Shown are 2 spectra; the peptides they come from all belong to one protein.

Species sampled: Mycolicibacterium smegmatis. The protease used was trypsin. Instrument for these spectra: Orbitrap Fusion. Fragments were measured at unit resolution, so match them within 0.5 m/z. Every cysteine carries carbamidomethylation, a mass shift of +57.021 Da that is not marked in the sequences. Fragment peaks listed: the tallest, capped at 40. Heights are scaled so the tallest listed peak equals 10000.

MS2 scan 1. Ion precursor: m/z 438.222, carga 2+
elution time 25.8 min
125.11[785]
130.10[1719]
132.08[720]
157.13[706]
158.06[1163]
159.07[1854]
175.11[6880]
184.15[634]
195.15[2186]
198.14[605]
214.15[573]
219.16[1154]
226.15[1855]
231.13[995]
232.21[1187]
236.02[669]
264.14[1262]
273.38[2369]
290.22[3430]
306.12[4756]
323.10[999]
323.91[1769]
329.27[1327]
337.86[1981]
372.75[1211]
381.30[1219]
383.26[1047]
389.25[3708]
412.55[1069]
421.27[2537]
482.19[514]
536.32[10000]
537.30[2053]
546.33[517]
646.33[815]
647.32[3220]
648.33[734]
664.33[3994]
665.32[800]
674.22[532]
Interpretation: NPQFVDR [firm]
Peak assignments: y1 (175.11), y2 (290.22), y3 (389.25), y4 (536.32), y5 (664.33), y6 2+ (381.30), y1-H2O (157.13), y1-NH3 (158.06), y5-H2O (646.33), y5-NH3 (647.32), b2-NH3 (195.15), b3-NH3 (323.10), a2 (184.15), y4 13C (537.30), y5-NH3 13C (648.33), y5 13C (665.32)

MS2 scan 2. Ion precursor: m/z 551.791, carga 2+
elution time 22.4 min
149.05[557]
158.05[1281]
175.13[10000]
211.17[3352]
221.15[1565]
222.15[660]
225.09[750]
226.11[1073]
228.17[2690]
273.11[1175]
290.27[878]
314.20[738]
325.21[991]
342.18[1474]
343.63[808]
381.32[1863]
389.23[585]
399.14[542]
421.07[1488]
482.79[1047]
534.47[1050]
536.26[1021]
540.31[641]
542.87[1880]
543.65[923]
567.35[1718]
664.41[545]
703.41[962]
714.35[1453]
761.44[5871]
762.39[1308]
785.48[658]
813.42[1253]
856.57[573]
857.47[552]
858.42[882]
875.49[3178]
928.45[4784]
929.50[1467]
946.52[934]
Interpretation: ARNPQFVDR [firm]
Peak assignments: y1 (175.13), y2 (290.27), y3 (389.23), y4 (536.26), y5 (664.41), y6 (761.44), y6 2+ (381.32), y7 (875.49), b2 (228.17), b3 (342.18), b5 (567.35), b6 (714.35), b7 (813.42), b8 (928.45), y1-NH3 (158.05), y2-NH3 (273.11), y7-NH3 (858.42), b2-NH3 (211.17), b3-NH3 (325.21), a3 (314.20), a7 (785.48), parent-H2O 2+ (542.87), y6 13C (762.39), b8 13C (929.50)

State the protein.
Glycine dehydrogenase (decarboxylating) (gcvP, A0QYF7).

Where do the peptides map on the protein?
ARNPQFVDR (7-15), NPQFVDR (9-15).

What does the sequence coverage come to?
covered=9; length=946 residues; coverage=1%